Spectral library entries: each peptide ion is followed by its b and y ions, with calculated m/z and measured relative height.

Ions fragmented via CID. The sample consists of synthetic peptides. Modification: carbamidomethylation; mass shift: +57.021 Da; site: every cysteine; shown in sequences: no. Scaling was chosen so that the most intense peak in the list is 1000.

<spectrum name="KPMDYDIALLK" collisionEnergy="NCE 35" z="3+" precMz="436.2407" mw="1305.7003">
<data>
  <p peak_mz="130.602" height="1" annotation="y_2²⁺"/>
  <p peak_mz="147.113" height="80" annotation="y_1"/>
  <p peak_mz="179.101" height="6" annotation="b_3²⁺"/>
  <p peak_mz="187.144" height="31" annotation="y_3²⁺"/>
  <p peak_mz="222.663" height="71" annotation="y_4²⁺"/>
  <p peak_mz="226.155" height="29" annotation="b_2"/>
  <p peak_mz="236.615" height="11" annotation="b_4²⁺"/>
  <p peak_mz="260.197" height="133" annotation="y_2"/>
  <p peak_mz="279.205" height="291" annotation="y_5²⁺"/>
  <p peak_mz="318.147" height="43" annotation="b_5²⁺"/>
  <p peak_mz="336.718" height="93" annotation="y_6²⁺"/>
  <p peak_mz="357.195" height="47" annotation="b_3"/>
  <p peak_mz="373.281" height="470" annotation="y_3"/>
  <p peak_mz="375.660" height="385" annotation="b_6²⁺"/>
  <p peak_mz="418.250" height="683" annotation="y_7²⁺"/>
  <p peak_mz="432.202" height="9" annotation="b_7²⁺"/>
  <p peak_mz="444.318" height="1000" annotation="y_4"/>
  <p peak_mz="467.721" height="220" annotation="b_8²⁺"/>
  <p peak_mz="472.222" height="132" annotation="b_4"/>
  <p peak_mz="475.763" height="15" annotation="y_8²⁺"/>
  <p peak_mz="524.263" height="210" annotation="b_9²⁺"/>
  <p peak_mz="541.284" height="55" annotation="y_9²⁺"/>
  <p peak_mz="557.402" height="298" annotation="y_5"/>
  <p peak_mz="580.805" height="63" annotation="b_10²⁺"/>
  <p peak_mz="589.810" height="22" annotation="y_10²⁺"/>
  <p peak_mz="635.286" height="87" annotation="b_5"/>
  <p peak_mz="672.429" height="141" annotation="y_6"/>
  <p peak_mz="750.313" height="519" annotation="b_6"/>
  <p peak_mz="835.492" height="7" annotation="y_7"/>
  <p peak_mz="863.397" height="65" annotation="b_7"/>
  <p peak_mz="934.434" height="12" annotation="b_8"/>
  <p peak_mz="950.519" height="2" annotation="y_8"/>
  <p peak_mz="1047.518" height="6" annotation="b_9"/>
</data>
</spectrum>

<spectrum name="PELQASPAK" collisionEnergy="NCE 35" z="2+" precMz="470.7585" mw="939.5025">
<data>
  <p peak_mz="147.113" height="30" annotation="y_1"/>
  <p peak_mz="218.150" height="19" annotation="y_2"/>
  <p peak_mz="227.103" height="430" annotation="b_2"/>
  <p peak_mz="237.140" height="1" annotation="y_5²⁺"/>
  <p peak_mz="301.169" height="1" annotation="y_6²⁺"/>
  <p peak_mz="315.203" height="180" annotation="y_3"/>
  <p peak_mz="340.187" height="183" annotation="b_3"/>
  <p peak_mz="357.711" height="24" annotation="y_7²⁺"/>
  <p peak_mz="402.235" height="156" annotation="y_4"/>
  <p peak_mz="422.232" height="3" annotation="y_8²⁺"/>
  <p peak_mz="473.272" height="1" annotation="y_5"/>
  <p peak_mz="539.282" height="69" annotation="b_5"/>
  <p peak_mz="601.330" height="282" annotation="y_6"/>
  <p peak_mz="626.314" height="74" annotation="b_6"/>
  <p peak_mz="714.414" height="1000" annotation="y_7"/>
  <p peak_mz="723.367" height="13" annotation="b_7"/>
  <p peak_mz="794.404" height="67" annotation="b_8"/>
  <p peak_mz="843.457" height="178" annotation="y_8"/>
</data>
</spectrum>

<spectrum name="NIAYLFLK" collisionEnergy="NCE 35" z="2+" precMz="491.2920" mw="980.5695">
<data>
  <p peak_mz="228.134" height="839" annotation="b_2"/>
  <p peak_mz="260.197" height="19" annotation="y_2"/>
  <p peak_mz="260.678" height="19" annotation="y_4²⁺"/>
  <p peak_mz="299.171" height="196" annotation="b_3"/>
  <p peak_mz="342.210" height="3" annotation="y_5²⁺"/>
  <p peak_mz="407.265" height="73" annotation="y_3"/>
  <p peak_mz="462.235" height="47" annotation="b_4"/>
  <p peak_mz="520.349" height="121" annotation="y_4"/>
  <p peak_mz="575.319" height="44" annotation="b_5"/>
  <p peak_mz="683.413" height="565" annotation="y_5"/>
  <p peak_mz="722.387" height="18" annotation="b_6"/>
  <p peak_mz="754.450" height="1000" annotation="y_6"/>
  <p peak_mz="835.471" height="33" annotation="b_7"/>
  <p peak_mz="867.534" height="13" annotation="y_7"/>
</data>
</spectrum>

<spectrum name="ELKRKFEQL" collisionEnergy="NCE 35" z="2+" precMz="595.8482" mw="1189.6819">
<data>
  <p peak_mz="243.134" height="106" annotation="b_2"/>
  <p peak_mz="260.160" height="99" annotation="y_2"/>
  <p peak_mz="332.687" height="3" annotation="y_5²⁺"/>
  <p peak_mz="371.229" height="42" annotation="b_3"/>
  <p peak_mz="389.203" height="27" annotation="y_3"/>
  <p peak_mz="401.750" height="5" annotation="b_6²⁺"/>
  <p peak_mz="410.737" height="4" annotation="y_6²⁺"/>
  <p peak_mz="466.272" height="112" annotation="b_7²⁺"/>
  <p peak_mz="474.785" height="184" annotation="y_7²⁺"/>
  <p peak_mz="527.330" height="57" annotation="b_4"/>
  <p peak_mz="530.301" height="1000" annotation="b_8²⁺"/>
  <p peak_mz="531.327" height="587" annotation="y_8²⁺"/>
  <p peak_mz="536.271" height="40" annotation="y_4"/>
  <p peak_mz="655.425" height="156" annotation="b_5"/>
  <p peak_mz="664.366" height="57" annotation="y_5"/>
  <p peak_mz="802.493" height="152" annotation="b_6"/>
  <p peak_mz="820.468" height="130" annotation="y_6"/>
  <p peak_mz="931.536" height="327" annotation="b_7"/>
  <p peak_mz="948.562" height="38" annotation="y_7"/>
  <p peak_mz="1059.595" height="32" annotation="b_8"/>
</data>
</spectrum>

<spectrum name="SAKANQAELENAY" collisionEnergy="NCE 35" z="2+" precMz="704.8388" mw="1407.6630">
<data>
  <p peak_mz="253.118" height="25" annotation="y_2"/>
  <p peak_mz="287.171" height="12" annotation="b_3"/>
  <p peak_mz="336.177" height="1" annotation="b_7²⁺"/>
  <p peak_mz="358.208" height="14" annotation="b_4"/>
  <p peak_mz="367.161" height="46" annotation="y_3"/>
  <p peak_mz="457.241" height="4" annotation="b_9²⁺"/>
  <p peak_mz="472.251" height="36" annotation="b_5"/>
  <p peak_mz="496.204" height="53" annotation="y_4"/>
  <p peak_mz="521.762" height="24" annotation="b_10²⁺"/>
  <p peak_mz="578.783" height="116" annotation="b_11²⁺"/>
  <p peak_mz="600.310" height="127" annotation="b_6"/>
  <p peak_mz="609.288" height="135" annotation="y_5"/>
  <p peak_mz="614.302" height="1000" annotation="b_12²⁺"/>
  <p peak_mz="625.804" height="19" annotation="y_11²⁺"/>
  <p peak_mz="671.347" height="93" annotation="b_7"/>
  <p peak_mz="738.330" height="56" annotation="y_6"/>
  <p peak_mz="800.390" height="189" annotation="b_8"/>
  <p peak_mz="809.368" height="54" annotation="y_7"/>
  <p peak_mz="913.474" height="143" annotation="b_9"/>
  <p peak_mz="937.426" height="24" annotation="y_8"/>
  <p peak_mz="1042.516" height="169" annotation="b_10"/>
  <p peak_mz="1051.469" height="17" annotation="y_9"/>
  <p peak_mz="1122.506" height="29" annotation="y_10"/>
  <p peak_mz="1156.559" height="57" annotation="b_11"/>
  <p peak_mz="1227.596" height="17" annotation="b_12"/>
  <p peak_mz="1250.601" height="5" annotation="y_11"/>
</data>
</spectrum>

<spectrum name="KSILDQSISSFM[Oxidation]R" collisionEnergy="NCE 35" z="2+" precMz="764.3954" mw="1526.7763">
<data>
  <p peak_mz="216.134" height="1" annotation="b_2"/>
  <p peak_mz="322.154" height="23" annotation="y_2"/>
  <p peak_mz="329.218" height="73" annotation="b_3"/>
  <p peak_mz="343.198" height="11" annotation="b_6²⁺"/>
  <p peak_mz="422.205" height="15" annotation="y_7²⁺"/>
  <p peak_mz="442.302" height="148" annotation="b_4"/>
  <p peak_mz="443.256" height="24" annotation="b_8²⁺"/>
  <p peak_mz="469.223" height="89" annotation="y_3"/>
  <p peak_mz="486.234" height="21" annotation="y_8²⁺"/>
  <p peak_mz="530.288" height="21" annotation="b_10²⁺"/>
  <p peak_mz="543.748" height="4" annotation="y_9²⁺"/>
  <p peak_mz="556.255" height="232" annotation="y_4"/>
  <p peak_mz="557.329" height="799" annotation="b_5"/>
  <p peak_mz="600.290" height="34" annotation="y_10²⁺"/>
  <p peak_mz="643.287" height="593" annotation="y_5"/>
  <p peak_mz="656.832" height="22" annotation="y_11²⁺"/>
  <p peak_mz="677.340" height="21" annotation="b_12²⁺"/>
  <p peak_mz="685.388" height="121" annotation="b_6"/>
  <p peak_mz="700.348" height="84" annotation="y_12²⁺"/>
  <p peak_mz="756.371" height="269" annotation="y_6"/>
  <p peak_mz="772.420" height="37" annotation="b_7"/>
  <p peak_mz="843.403" height="492" annotation="y_7"/>
  <p peak_mz="885.504" height="249" annotation="b_8"/>
  <p peak_mz="971.461" height="1000" annotation="y_8"/>
  <p peak_mz="972.536" height="492" annotation="b_9"/>
  <p peak_mz="1059.568" height="55" annotation="b_10"/>
  <p peak_mz="1086.488" height="551" annotation="y_9"/>
  <p peak_mz="1199.573" height="340" annotation="y_10"/>
  <p peak_mz="1206.636" height="47" annotation="b_11"/>
  <p peak_mz="1312.657" height="136" annotation="y_11"/>
  <p peak_mz="1353.672" height="37" annotation="b_12"/>
  <p peak_mz="1399.689" height="282" annotation="y_12"/>
</data>
</spectrum>

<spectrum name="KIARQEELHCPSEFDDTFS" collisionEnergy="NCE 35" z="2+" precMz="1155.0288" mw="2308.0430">
<data>
  <p peak_mz="354.166" height="1" annotation="y_3"/>
  <p peak_mz="469.193" height="27" annotation="y_4"/>
  <p peak_mz="469.325" height="27" annotation="b_4"/>
  <p peak_mz="553.309" height="11" annotation="b_9²⁺"/>
  <p peak_mz="584.220" height="5" annotation="y_5"/>
  <p peak_mz="597.383" height="27" annotation="b_5"/>
  <p peak_mz="633.325" height="26" annotation="b_10²⁺"/>
  <p peak_mz="671.256" height="2" annotation="y_11²⁺"/>
  <p peak_mz="681.851" height="9" annotation="b_11²⁺"/>
  <p peak_mz="725.367" height="14" annotation="b_12²⁺"/>
  <p peak_mz="726.426" height="144" annotation="b_6"/>
  <p peak_mz="731.288" height="26" annotation="y_6"/>
  <p peak_mz="789.888" height="99" annotation="b_13²⁺"/>
  <p peak_mz="792.320" height="50" annotation="y_13²⁺"/>
  <p peak_mz="855.468" height="356" annotation="b_7"/>
  <p peak_mz="856.841" height="71" annotation="y_14²⁺"/>
  <p peak_mz="860.331" height="14" annotation="y_7"/>
  <p peak_mz="863.422" height="149" annotation="b_14²⁺"/>
  <p peak_mz="920.870" height="1000" annotation="y_15²⁺"/>
  <p peak_mz="920.936" height="1000" annotation="b_15²⁺"/>
  <p peak_mz="947.363" height="17" annotation="y_8"/>
  <p peak_mz="968.552" height="369" annotation="b_8"/>
  <p peak_mz="978.449" height="848" annotation="b_16²⁺"/>
  <p peak_mz="998.921" height="44" annotation="y_16²⁺"/>
  <p peak_mz="1028.973" height="250" annotation="b_17²⁺"/>
  <p peak_mz="1034.439" height="117" annotation="y_17²⁺"/>
  <p peak_mz="1044.416" height="639" annotation="y_9"/>
  <p peak_mz="1090.981" height="174" annotation="y_18²⁺"/>
  <p peak_mz="1102.507" height="849" annotation="b_18²⁺"/>
  <p peak_mz="1105.611" height="1000" annotation="b_9"/>
</data>
</spectrum>

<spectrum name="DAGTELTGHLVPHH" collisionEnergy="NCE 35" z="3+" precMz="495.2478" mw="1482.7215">
<data>
  <p peak_mz="147.071" height="1" annotation="y_2²⁺"/>
  <p peak_mz="156.077" height="22" annotation="y_1"/>
  <p peak_mz="187.071" height="79" annotation="b_2"/>
  <p peak_mz="195.598" height="1" annotation="y_3²⁺"/>
  <p peak_mz="244.093" height="10" annotation="b_3"/>
  <p peak_mz="245.132" height="4" annotation="y_4²⁺"/>
  <p peak_mz="293.136" height="4" annotation="y_2"/>
  <p peak_mz="345.140" height="28" annotation="b_4"/>
  <p peak_mz="370.204" height="7" annotation="y_6²⁺"/>
  <p peak_mz="390.188" height="84" annotation="y_3"/>
  <p peak_mz="398.714" height="46" annotation="y_7²⁺"/>
  <p peak_mz="449.238" height="62" annotation="y_8²⁺"/>
  <p peak_mz="474.183" height="71" annotation="b_5"/>
  <p peak_mz="489.257" height="51" annotation="y_4"/>
  <p peak_mz="498.243" height="2" annotation="b_10²⁺"/>
  <p peak_mz="505.780" height="40" annotation="y_9²⁺"/>
  <p peak_mz="547.777" height="54" annotation="b_11²⁺"/>
  <p peak_mz="570.301" height="104" annotation="y_10²⁺"/>
  <p peak_mz="587.267" height="14" annotation="b_6"/>
  <p peak_mz="596.304" height="3" annotation="b_12²⁺"/>
  <p peak_mz="602.341" height="10" annotation="y_5"/>
  <p peak_mz="620.825" height="73" annotation="y_11²⁺"/>
  <p peak_mz="649.336" height="1000" annotation="y_12²⁺"/>
  <p peak_mz="664.833" height="28" annotation="b_13²⁺"/>
  <p peak_mz="684.855" height="4" annotation="y_13²⁺"/>
  <p peak_mz="688.315" height="9" annotation="b_7"/>
  <p peak_mz="739.400" height="1" annotation="y_6"/>
  <p peak_mz="745.336" height="2" annotation="b_8"/>
  <p peak_mz="796.421" height="2" annotation="y_7"/>
  <p peak_mz="882.395" height="2" annotation="b_9"/>
  <p peak_mz="897.469" height="1" annotation="y_8"/>
  <p peak_mz="995.479" height="7" annotation="b_10"/>
  <p peak_mz="1010.553" height="1" annotation="y_9"/>
  <p peak_mz="1094.548" height="1" annotation="b_11"/>
</data>
</spectrum>

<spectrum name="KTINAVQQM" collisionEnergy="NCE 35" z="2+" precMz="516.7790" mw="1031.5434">
<data>
  <p peak_mz="150.058" height="57" annotation="y_1"/>
  <p peak_mz="229.142" height="3" annotation="b_4²⁺"/>
  <p peak_mz="230.150" height="31" annotation="b_2"/>
  <p peak_mz="278.117" height="378" annotation="y_2"/>
  <p peak_mz="314.195" height="31" annotation="b_6²⁺"/>
  <p peak_mz="343.234" height="108" annotation="b_3"/>
  <p peak_mz="378.224" height="142" annotation="b_7²⁺"/>
  <p peak_mz="406.175" height="525" annotation="y_3"/>
  <p peak_mz="442.253" height="791" annotation="b_8²⁺"/>
  <p peak_mz="457.277" height="150" annotation="b_4"/>
  <p peak_mz="505.244" height="272" annotation="y_4"/>
  <p peak_mz="528.314" height="260" annotation="b_5"/>
  <p peak_mz="576.281" height="107" annotation="y_5"/>
  <p peak_mz="627.382" height="1000" annotation="b_6"/>
  <p peak_mz="690.324" height="153" annotation="y_6"/>
  <p peak_mz="755.441" height="868" annotation="b_7"/>
  <p peak_mz="803.408" height="36" annotation="y_7"/>
  <p peak_mz="883.500" height="357" annotation="b_8"/>
  <p peak_mz="904.456" height="6" annotation="y_8"/>
</data>
</spectrum>

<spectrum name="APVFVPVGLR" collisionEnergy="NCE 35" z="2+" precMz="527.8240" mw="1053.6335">
<data>
  <p peak_mz="169.097" height="52" annotation="b_2"/>
  <p peak_mz="175.119" height="9" annotation="y_1"/>
  <p peak_mz="268.166" height="92" annotation="b_3"/>
  <p peak_mz="271.176" height="9" annotation="y_5²⁺"/>
  <p peak_mz="288.203" height="4" annotation="y_2"/>
  <p peak_mz="320.711" height="13" annotation="y_6²⁺"/>
  <p peak_mz="345.224" height="28" annotation="y_3"/>
  <p peak_mz="394.245" height="2" annotation="y_7²⁺"/>
  <p peak_mz="415.234" height="171" annotation="b_4"/>
  <p peak_mz="443.779" height="83" annotation="y_8²⁺"/>
  <p peak_mz="444.293" height="31" annotation="y_4"/>
  <p peak_mz="492.305" height="263" annotation="y_9²⁺"/>
  <p peak_mz="514.302" height="499" annotation="b_5"/>
  <p peak_mz="541.346" height="1000" annotation="y_5"/>
  <p peak_mz="611.355" height="7" annotation="b_6"/>
  <p peak_mz="640.414" height="302" annotation="y_6"/>
  <p peak_mz="710.424" height="11" annotation="b_7"/>
  <p peak_mz="767.445" height="3" annotation="b_8"/>
  <p peak_mz="787.482" height="454" annotation="y_7"/>
  <p peak_mz="880.529" height="15" annotation="b_9"/>
  <p peak_mz="886.551" height="161" annotation="y_8"/>
  <p peak_mz="983.604" height="3" annotation="y_9"/>
</data>
</spectrum>

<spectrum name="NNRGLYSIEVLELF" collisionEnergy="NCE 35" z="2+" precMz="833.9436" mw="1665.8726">
<data>
  <p peak_mz="279.170" height="73" annotation="y_2"/>
  <p peak_mz="385.194" height="15" annotation="b_3"/>
  <p peak_mz="403.201" height="7" annotation="b_7²⁺"/>
  <p peak_mz="408.213" height="38" annotation="y_3"/>
  <p peak_mz="442.216" height="7" annotation="b_4"/>
  <p peak_mz="521.297" height="66" annotation="y_4"/>
  <p peak_mz="524.265" height="38" annotation="b_9²⁺"/>
  <p peak_mz="555.300" height="71" annotation="b_5"/>
  <p peak_mz="573.799" height="125" annotation="b_10²⁺"/>
  <p peak_mz="620.365" height="84" annotation="y_5"/>
  <p peak_mz="630.341" height="187" annotation="b_11²⁺"/>
  <p peak_mz="694.862" height="1000" annotation="b_12²⁺"/>
  <p peak_mz="718.363" height="147" annotation="b_6"/>
  <p peak_mz="749.408" height="99" annotation="y_6"/>
  <p peak_mz="751.404" height="688" annotation="b_13²⁺"/>
  <p peak_mz="776.922" height="18" annotation="y_13²⁺"/>
  <p peak_mz="805.395" height="97" annotation="b_7"/>
  <p peak_mz="862.492" height="14" annotation="y_7"/>
  <p peak_mz="918.479" height="217" annotation="b_8"/>
  <p peak_mz="949.524" height="32" annotation="y_8"/>
  <p peak_mz="1047.522" height="140" annotation="b_9"/>
  <p peak_mz="1112.587" height="38" annotation="y_9"/>
  <p peak_mz="1146.590" height="282" annotation="b_10"/>
  <p peak_mz="1225.672" height="17" annotation="y_10"/>
  <p peak_mz="1259.674" height="215" annotation="b_11"/>
  <p peak_mz="1282.693" height="3" annotation="y_11"/>
  <p peak_mz="1388.717" height="166" annotation="b_12"/>
  <p peak_mz="1438.794" height="5" annotation="y_12"/>
  <p peak_mz="1501.801" height="3" annotation="b_13"/>
  <p peak_mz="1552.837" height="1" annotation="y_13"/>
</data>
</spectrum>

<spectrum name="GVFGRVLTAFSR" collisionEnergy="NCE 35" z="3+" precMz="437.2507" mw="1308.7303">
<data>
  <p peak_mz="157.097" height="101" annotation="b_2"/>
  <p peak_mz="175.119" height="1" annotation="y_1"/>
  <p peak_mz="205.113" height="5" annotation="y_3²⁺"/>
  <p peak_mz="240.632" height="16" annotation="y_4²⁺"/>
  <p peak_mz="259.148" height="17" annotation="b_5²⁺"/>
  <p peak_mz="262.151" height="17" annotation="y_2"/>
  <p peak_mz="291.156" height="44" annotation="y_5²⁺"/>
  <p peak_mz="304.166" height="25" annotation="b_3"/>
  <p peak_mz="308.682" height="3" annotation="b_6²⁺"/>
  <p peak_mz="347.698" height="8" annotation="y_6²⁺"/>
  <p peak_mz="361.187" height="3" annotation="b_4"/>
  <p peak_mz="365.224" height="193" annotation="b_7²⁺"/>
  <p peak_mz="397.232" height="2" annotation="y_7²⁺"/>
  <p peak_mz="409.219" height="95" annotation="y_3"/>
  <p peak_mz="415.748" height="87" annotation="b_8²⁺"/>
  <p peak_mz="451.266" height="63" annotation="b_9²⁺"/>
  <p peak_mz="475.283" height="2" annotation="y_8²⁺"/>
  <p peak_mz="480.257" height="55" annotation="y_4"/>
  <p peak_mz="503.793" height="116" annotation="y_9²⁺"/>
  <p peak_mz="517.288" height="2" annotation="b_5"/>
  <p peak_mz="524.801" height="17" annotation="b_10²⁺"/>
  <p peak_mz="568.317" height="148" annotation="b_11²⁺"/>
  <p peak_mz="577.327" height="1000" annotation="y_10²⁺"/>
  <p peak_mz="581.304" height="122" annotation="y_5"/>
  <p peak_mz="616.357" height="18" annotation="b_6"/>
  <p peak_mz="694.388" height="4" annotation="y_6"/>
  <p peak_mz="729.441" height="29" annotation="b_7"/>
  <p peak_mz="793.457" height="1" annotation="y_7"/>
  <p peak_mz="830.488" height="7" annotation="b_8"/>
  <p peak_mz="901.525" height="2" annotation="b_9"/>
</data>
</spectrum>

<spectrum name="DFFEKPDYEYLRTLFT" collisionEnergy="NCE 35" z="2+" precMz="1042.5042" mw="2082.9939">
<data>
  <p peak_mz="410.171" height="49" annotation="b_3"/>
  <p peak_mz="481.266" height="2" annotation="y_4"/>
  <p peak_mz="539.214" height="76" annotation="b_4"/>
  <p peak_mz="586.251" height="1" annotation="b_9²⁺"/>
  <p peak_mz="603.314" height="3" annotation="y_9²⁺"/>
  <p peak_mz="637.367" height="50" annotation="y_5"/>
  <p peak_mz="667.309" height="23" annotation="b_5"/>
  <p peak_mz="709.354" height="8" annotation="y_11²⁺"/>
  <p peak_mz="724.324" height="6" annotation="b_11²⁺"/>
  <p peak_mz="750.451" height="35" annotation="y_6"/>
  <p peak_mz="764.361" height="53" annotation="b_6"/>
  <p peak_mz="773.401" height="112" annotation="y_12²⁺"/>
  <p peak_mz="802.375" height="39" annotation="b_12²⁺"/>
  <p peak_mz="837.922" height="32" annotation="y_13²⁺"/>
  <p peak_mz="852.899" height="66" annotation="b_13²⁺"/>
  <p peak_mz="879.388" height="115" annotation="b_7"/>
  <p peak_mz="909.441" height="113" annotation="b_14²⁺"/>
  <p peak_mz="911.457" height="95" annotation="y_14²⁺"/>
  <p peak_mz="913.514" height="88" annotation="y_7"/>
  <p peak_mz="982.975" height="184" annotation="b_15²⁺"/>
  <p peak_mz="984.991" height="306" annotation="y_15²⁺"/>
  <p peak_mz="1042.452" height="1" annotation="b_8"/>
  <p peak_mz="1042.557" height="1" annotation="y_8"/>
  <p peak_mz="1171.494" height="27" annotation="b_9"/>
  <p peak_mz="1205.620" height="237" annotation="y_9"/>
  <p peak_mz="1320.647" height="43" annotation="y_10"/>
  <p peak_mz="1334.558" height="14" annotation="b_10"/>
  <p peak_mz="1417.700" height="1000" annotation="y_11"/>
  <p peak_mz="1447.642" height="24" annotation="b_11"/>
  <p peak_mz="1545.795" height="54" annotation="y_12"/>
  <p peak_mz="1603.743" height="6" annotation="b_12"/>
  <p peak_mz="1674.837" height="21" annotation="y_13"/>
  <p peak_mz="1704.790" height="5" annotation="b_13"/>
  <p peak_mz="1817.875" height="7" annotation="b_14"/>
  <p peak_mz="1821.906" height="2" annotation="y_14"/>
</data>
</spectrum>

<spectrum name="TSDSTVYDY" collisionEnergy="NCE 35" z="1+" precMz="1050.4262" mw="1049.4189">
<data>
  <p peak_mz="297.108" height="5" annotation="y_2"/>
  <p peak_mz="304.114" height="14" annotation="b_3"/>
  <p peak_mz="391.146" height="35" annotation="b_4"/>
  <p peak_mz="460.171" height="41" annotation="y_3"/>
  <p peak_mz="492.194" height="82" annotation="b_5"/>
  <p peak_mz="559.240" height="76" annotation="y_4"/>
  <p peak_mz="591.262" height="716" annotation="b_6"/>
  <p peak_mz="660.288" height="51" annotation="y_5"/>
  <p peak_mz="747.320" height="38" annotation="y_6"/>
  <p peak_mz="754.325" height="399" annotation="b_7"/>
  <p peak_mz="862.346" height="47" annotation="y_7"/>
  <p peak_mz="869.352" height="1000" annotation="b_8"/>
  <p peak_mz="949.379" height="8" annotation="y_8"/>
</data>
</spectrum>